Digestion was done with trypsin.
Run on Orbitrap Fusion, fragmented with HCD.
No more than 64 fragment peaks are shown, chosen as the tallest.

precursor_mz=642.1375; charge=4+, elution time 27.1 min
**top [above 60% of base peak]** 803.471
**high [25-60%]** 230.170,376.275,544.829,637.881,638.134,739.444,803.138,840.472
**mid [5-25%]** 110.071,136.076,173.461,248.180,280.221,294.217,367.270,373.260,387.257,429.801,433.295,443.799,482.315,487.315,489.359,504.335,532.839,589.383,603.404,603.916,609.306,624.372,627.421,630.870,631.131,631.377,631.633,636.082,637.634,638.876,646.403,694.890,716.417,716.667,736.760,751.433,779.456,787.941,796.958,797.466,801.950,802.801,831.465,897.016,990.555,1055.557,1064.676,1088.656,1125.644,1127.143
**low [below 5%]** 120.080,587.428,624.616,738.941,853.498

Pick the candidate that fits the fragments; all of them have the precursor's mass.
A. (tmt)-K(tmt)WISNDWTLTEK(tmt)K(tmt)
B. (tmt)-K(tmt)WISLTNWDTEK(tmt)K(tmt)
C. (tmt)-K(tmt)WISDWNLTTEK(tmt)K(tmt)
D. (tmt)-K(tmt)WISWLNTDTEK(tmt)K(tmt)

(tmt)-K(tmt)WISDWNLTTEK(tmt)K(tmt), choice C.

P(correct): 99%
Identified fragments: 230.170: tag ion; 294.217: b1++; 367.270: y2++; 376.275: y1+; 387.257: b2++; 443.799: b3++; 482.315: y4++; 487.315: b4++; 532.839: y5++; 544.829: b5++; 587.428: b1+; 589.383: y6++; 637.634: precursor-H2O++++; 637.881: precursor-H2O++++ M+1; 638.134: precursor-H2O++++ M+2; 646.403: y7++; 694.890: b7++; 739.444: y8++; 751.433: b8++; 796.958: y9++; 801.950: b9++; 831.465: y10-H2O++; 840.472: y10++; 897.016: y11++; 1064.676: y5+; 1088.656: b5+